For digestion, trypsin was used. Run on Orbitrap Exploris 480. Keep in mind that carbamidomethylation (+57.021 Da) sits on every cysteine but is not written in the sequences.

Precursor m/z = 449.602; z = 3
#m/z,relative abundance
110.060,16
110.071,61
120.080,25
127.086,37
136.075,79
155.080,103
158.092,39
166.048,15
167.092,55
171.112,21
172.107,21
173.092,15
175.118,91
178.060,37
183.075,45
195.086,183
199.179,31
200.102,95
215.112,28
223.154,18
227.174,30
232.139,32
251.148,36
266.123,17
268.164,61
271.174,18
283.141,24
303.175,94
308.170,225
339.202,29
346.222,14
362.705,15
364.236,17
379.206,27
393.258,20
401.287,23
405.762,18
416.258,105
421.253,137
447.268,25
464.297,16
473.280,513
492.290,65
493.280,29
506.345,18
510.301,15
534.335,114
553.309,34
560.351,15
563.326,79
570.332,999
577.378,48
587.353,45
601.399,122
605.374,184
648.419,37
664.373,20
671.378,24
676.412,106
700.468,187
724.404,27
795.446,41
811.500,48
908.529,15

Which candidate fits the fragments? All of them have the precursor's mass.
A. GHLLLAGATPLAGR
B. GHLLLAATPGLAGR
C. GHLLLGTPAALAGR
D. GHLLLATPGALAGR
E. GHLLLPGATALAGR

The answer is B, GHLLLAATPGLAGR.

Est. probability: 99%
Matched peaks: 570.332 is y6, 473.280 is y5, 308.170 is b3, 605.374 is b6, 195.086 is b2, 421.253 is b4, 534.335 is b5, 676.412 is b7, 416.258 is y4, 155.080 is internal-PG, 303.175 is y3, 175.118 is y1, 110.071 is immonium H, 268.164 is internal-PGL, 167.092 is a2, 577.378 is a6, 795.446 is y9-18, 158.092 is y1-17, 127.086 is internal-PG-28, 648.419 is a7, 251.148 is internal-HL, 553.309 is y6-17, 232.139 is y2, 199.179 is internal-LL-28, 227.174 is internal-LL, 339.202 is internal-PGLA, 215.112 is y2-17, 724.404 is y8-18, 671.378 is y7, 171.112 is internal-GL, 393.258 is a4, 506.345 is a5, 223.154 is internal-HL-28, 173.092 is internal-AT, 362.705 is y8-18^2, 908.529 is y10-18